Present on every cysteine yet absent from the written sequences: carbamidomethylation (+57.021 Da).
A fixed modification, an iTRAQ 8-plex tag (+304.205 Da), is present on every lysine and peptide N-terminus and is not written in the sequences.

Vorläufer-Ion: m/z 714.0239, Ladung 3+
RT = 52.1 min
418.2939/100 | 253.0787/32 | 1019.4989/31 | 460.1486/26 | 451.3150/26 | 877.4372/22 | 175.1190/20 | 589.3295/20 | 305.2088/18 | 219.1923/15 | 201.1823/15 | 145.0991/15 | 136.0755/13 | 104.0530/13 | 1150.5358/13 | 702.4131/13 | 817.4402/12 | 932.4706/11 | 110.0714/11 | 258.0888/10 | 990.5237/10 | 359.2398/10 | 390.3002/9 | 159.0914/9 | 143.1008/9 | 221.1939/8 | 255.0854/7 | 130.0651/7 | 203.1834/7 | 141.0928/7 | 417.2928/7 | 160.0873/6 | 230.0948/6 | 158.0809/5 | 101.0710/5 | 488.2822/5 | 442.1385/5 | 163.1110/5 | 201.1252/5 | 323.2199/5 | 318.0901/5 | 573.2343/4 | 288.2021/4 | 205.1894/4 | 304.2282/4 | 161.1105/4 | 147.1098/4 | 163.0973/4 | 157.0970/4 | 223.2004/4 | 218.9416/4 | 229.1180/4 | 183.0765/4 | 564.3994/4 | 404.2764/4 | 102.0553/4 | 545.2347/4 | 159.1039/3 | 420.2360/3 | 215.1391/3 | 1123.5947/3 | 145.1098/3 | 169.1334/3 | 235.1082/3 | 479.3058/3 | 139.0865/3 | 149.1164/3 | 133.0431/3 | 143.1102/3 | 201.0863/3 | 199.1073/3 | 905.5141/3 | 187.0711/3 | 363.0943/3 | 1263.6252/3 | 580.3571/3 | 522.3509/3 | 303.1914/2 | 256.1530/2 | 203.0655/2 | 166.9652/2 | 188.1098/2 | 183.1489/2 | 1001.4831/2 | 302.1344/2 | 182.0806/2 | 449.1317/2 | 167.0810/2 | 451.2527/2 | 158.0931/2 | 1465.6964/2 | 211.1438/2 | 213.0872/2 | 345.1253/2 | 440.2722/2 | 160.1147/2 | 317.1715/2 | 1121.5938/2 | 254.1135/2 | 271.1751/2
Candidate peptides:
1. IPCSDLMSDDITEALR, probability 99%
Calculated monoisotopic mass: 2139.0495 Da | Intensity explained: 52% | Backbone bonds with an ion: 13 of 15 | Protein match: lysozyme (Q95V66) | Neutral mass: 2139.050 Da | Order not shown by the fragments: P2-C3, S4-D5
Annotated peaks: 102.0553 -> immonium E, 104.0530 -> immonium M, 133.0431 -> immonium C(cam), 158.0931 -> y1-NH3, 175.1190 -> y1, 183.0765 -> int. EA-H2O, 201.0863 -> int. EA, 201.1252 -> int. DL-CO, 203.0655 -> int. SD, 215.1391 -> int. IT, 229.1180 -> int. DL, 230.0948 -> int. PC-CO, 258.0888 -> int. PC, 271.1751 -> y2-NH3, 288.2021 -> y2, 302.1344 -> int. TEA, 318.0901 -> int. SDD, 345.1253 -> int. PCS, 359.2398 -> y3, 363.0943 -> int. CSD, 390.3002 -> a1, 418.2939 -> b1, 449.1317 -> int. MSDD, 460.1486 -> int. PCSD, 488.2822 -> y4, 573.2343 -> int. PCSDL, 589.3295 -> y5, 702.4131 -> y6, 817.4402 -> y7, 877.4372 -> b5, 932.4706 -> y8, 990.5237 -> b6, 1001.4831 -> y9-H2O, 1019.4989 -> y9, 1150.5358 -> y10, 1263.6252 -> y11, 1465.6964 -> y13

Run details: The sample was obtained from Penaeus vannamei. The sample: material: hepatopancreas; treatment: white spot syndrome virus infection; time: 12 h post infection. The protease here was trypsin. Which instrument? Q Exactive HF.